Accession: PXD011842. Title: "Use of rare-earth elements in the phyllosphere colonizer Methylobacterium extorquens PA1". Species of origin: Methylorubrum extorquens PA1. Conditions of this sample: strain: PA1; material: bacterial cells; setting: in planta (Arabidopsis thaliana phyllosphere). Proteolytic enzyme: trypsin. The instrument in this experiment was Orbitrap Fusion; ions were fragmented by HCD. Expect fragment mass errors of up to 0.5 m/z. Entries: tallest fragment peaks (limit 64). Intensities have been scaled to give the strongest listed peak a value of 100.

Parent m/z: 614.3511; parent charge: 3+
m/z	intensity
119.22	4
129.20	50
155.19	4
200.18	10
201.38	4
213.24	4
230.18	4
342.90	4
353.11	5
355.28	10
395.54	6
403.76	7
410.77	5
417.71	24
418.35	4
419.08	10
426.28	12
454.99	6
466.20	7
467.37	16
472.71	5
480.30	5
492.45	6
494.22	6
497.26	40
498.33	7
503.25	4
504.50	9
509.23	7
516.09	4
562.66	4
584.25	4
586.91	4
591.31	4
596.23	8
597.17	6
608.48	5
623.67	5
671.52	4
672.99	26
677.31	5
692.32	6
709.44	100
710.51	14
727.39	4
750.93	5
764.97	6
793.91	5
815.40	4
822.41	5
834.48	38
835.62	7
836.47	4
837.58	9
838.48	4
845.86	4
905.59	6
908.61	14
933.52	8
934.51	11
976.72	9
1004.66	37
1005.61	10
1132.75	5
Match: LARPAPVEVAKPDAPGPR
Chance of being right: 99%
Mods: none
Precursor error: -0.2 ppm
Share of listed intensity explained: 63%
Bond coverage: 8 of 17
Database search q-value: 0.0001
Observed mass: 1840.031 Da
Order taken from the database: L1-R3, P4-A5, P6-E8, P12-D13, P15-R18
Peak labels:
119.22	4	n/a
129.20	50	n/a
155.19	4	n/a
200.18	10	n/a
201.38	4	n/a
213.24	4	n/a
230.18	4	n/a
342.90	4	n/a
353.11	5	n/a
355.28	10	y7++
395.54	6	n/a
403.76	7	n/a
410.77	5	n/a
417.71	24	b8++
418.35	4	n/a
419.08	10	y8++
426.28	12	y4
454.99	6	y9++
466.20	7	n/a
467.37	16	b9++
472.71	5	n/a
480.30	5	y5-NH3
492.45	6	n/a
494.22	6	n/a
497.26	40	y5
498.33	7	y5 isotope
503.25	4	n/a
504.50	9	y10++
509.23	7	b5
516.09	4	n/a
562.66	4	n/a
584.25	4	n/a
586.91	4	n/a
591.31	4	n/a
596.23	8	n/a
597.17	6	n/a
608.48	5	n/a
623.67	5	n/a
671.52	4	n/a
672.99	26	b13++
677.31	5	n/a
692.32	6	y7-NH3
709.44	100	y7
710.51	14	y7 isotope
727.39	4	n/a
750.93	5	y15++
764.97	6	n/a
793.91	5	n/a
815.40	4	n/a
822.41	5	n/a
834.48	38	b8
835.62	7	b8 isotope
836.47	4	n/a
837.58	9	y8
838.48	4	y8 isotope
845.86	4	n/a
905.59	6	n/a
908.61	14	y9
933.52	8	b9
934.51	11	n/a
976.72	9	n/a
1004.66	37	b10
1005.61	10	b10 isotope
1132.75	5	b11